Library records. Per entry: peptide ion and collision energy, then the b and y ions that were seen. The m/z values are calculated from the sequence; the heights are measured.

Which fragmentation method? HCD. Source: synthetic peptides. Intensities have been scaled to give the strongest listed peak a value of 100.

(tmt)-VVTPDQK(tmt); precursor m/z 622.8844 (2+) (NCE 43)
329.239 100 b1+
376.276 25 y1+
428.307 67 b2+
504.334 88 y2+
529.355 40 b3+
619.361 16 y3+
716.414 67 y4+
741.434 28 b5+
817.462 27 y5+
916.530 25 y6+

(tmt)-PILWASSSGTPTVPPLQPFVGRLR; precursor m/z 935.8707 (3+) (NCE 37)
175.119 23 y1+
288.203 3 y2+
327.223 1 b1+
422.761 6 y7++
440.307 33 b2+
486.791 3 y8++
501.326 4 y4+
553.391 46 b3+
591.859 23 y10++
640.385 100 y11++
689.919 4 y12++
739.470 29 b4+
788.970 19 y14++
810.508 32 b5+
844.515 25 y7+
897.540 19 b6+
911.520 3 y17++
955.036 3 y18++
972.574 6 y8+
984.572 10 b7+
998.552 4 y19++
1034.071 9 y20++
1071.604 7 b8+
1127.111 10 y21++
1128.625 12 b9+
1182.711 10 y10+
1229.673 26 b10+
1279.763 43 y11+
1326.725 7 b11+
1427.773 6 b12+
1526.842 4 b13+
1576.932 6 y14+

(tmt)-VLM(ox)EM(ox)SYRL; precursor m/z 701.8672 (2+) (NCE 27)
132.102 4 y1+
288.203 9 y2+
329.239 100 b1+
442.323 31 b2+
451.266 14 y3+
538.298 8 y4+
589.358 20 b3+
636.320 60 b8++
685.334 39 y5+
718.401 38 b4+
865.436 9 b5+
952.468 15 b6+
961.412 12 y7+
1074.496 32 y8+
1115.531 7 b7+